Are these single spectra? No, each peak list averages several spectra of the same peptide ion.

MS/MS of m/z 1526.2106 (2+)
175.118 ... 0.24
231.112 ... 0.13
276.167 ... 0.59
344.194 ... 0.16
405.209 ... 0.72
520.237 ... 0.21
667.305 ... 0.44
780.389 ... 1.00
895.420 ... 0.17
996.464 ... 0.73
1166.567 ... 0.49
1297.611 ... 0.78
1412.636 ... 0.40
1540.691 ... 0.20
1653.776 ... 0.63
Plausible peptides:
#1 FTLEDSYDLNSILQDMGITDIFDETR | firm, 99%
PTMs: none | Elemental formula: C133H203N31O49S | Intensity explained: 100% | Bonds covered: 13 of 25 | Stretches of unproven order: F1-I12, G17-I18
Annotated peaks:
- 175.12: y1
- 231.11: b2-H2O
- 276.17: y2
- 344.19: b3-H2O
- 405.21: y3
- 520.24: y4
- 667.31: y5
- 780.39: y6
- 895.42: y7
- 996.46: y8
- 1166.57: y10
- 1297.61: y11
- 1412.64: y12
- 1540.69: y13
- 1653.78: y14

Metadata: The sample was prepared from Homo sapiens. Fragmentation = HCD.